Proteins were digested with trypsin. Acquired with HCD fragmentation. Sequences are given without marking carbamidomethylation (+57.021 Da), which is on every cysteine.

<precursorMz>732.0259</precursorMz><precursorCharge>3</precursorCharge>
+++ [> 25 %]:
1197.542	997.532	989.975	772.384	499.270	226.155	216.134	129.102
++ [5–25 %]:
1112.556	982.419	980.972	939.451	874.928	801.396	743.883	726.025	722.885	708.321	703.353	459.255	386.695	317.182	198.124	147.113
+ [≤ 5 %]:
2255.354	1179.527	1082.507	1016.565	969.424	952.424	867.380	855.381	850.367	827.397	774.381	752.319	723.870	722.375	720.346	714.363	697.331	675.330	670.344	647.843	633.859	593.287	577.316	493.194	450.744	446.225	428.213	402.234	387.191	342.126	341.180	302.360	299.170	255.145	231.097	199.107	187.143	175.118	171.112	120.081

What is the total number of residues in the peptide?
20 residues.

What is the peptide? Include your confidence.
SKTEFDFNIDPKPSEGPGTK - 0.99

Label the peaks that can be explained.
y1 at 147.113 | y4 at 402.234 | y5 at 459.255 | y7 at 675.330 | y8 at 772.384 | y8++ at 386.695 | y9++ at 450.744 | y10 at 997.532 | y10++ at 499.270 | y11 at 1112.556 | y13++ at 670.344 | y14++ at 743.883 | y15++ at 801.396 | y16++ at 874.928 | y17++ at 939.451 | y18++ at 989.975 | b2 at 216.134 | b3 at 317.182 | b4 at 446.225 | b5 at 593.287 | b6 at 708.321 | b7 at 855.381 | b8 at 969.424 | b9 at 1082.507 | b10 at 1197.542 | y1-H2O at 129.102 | y18-H2O++ at 980.972 | b2-H2O at 198.124 | b2-NH3 at 199.107 | b3-H2O at 299.170 | b4-H2O at 428.213 | b10-H2O at 1179.527 | a7 at 827.397 | p-H2O+++ at 726.025 | internal PK at 226.155 | internal TE at 231.097 | internal DPK at 341.180 | internal TEFD at 493.194 | F immonium at 120.081

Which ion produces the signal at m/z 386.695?
m/z 386.695 = y8++; the last 8 residues (PSEGPGTK), charge 2+.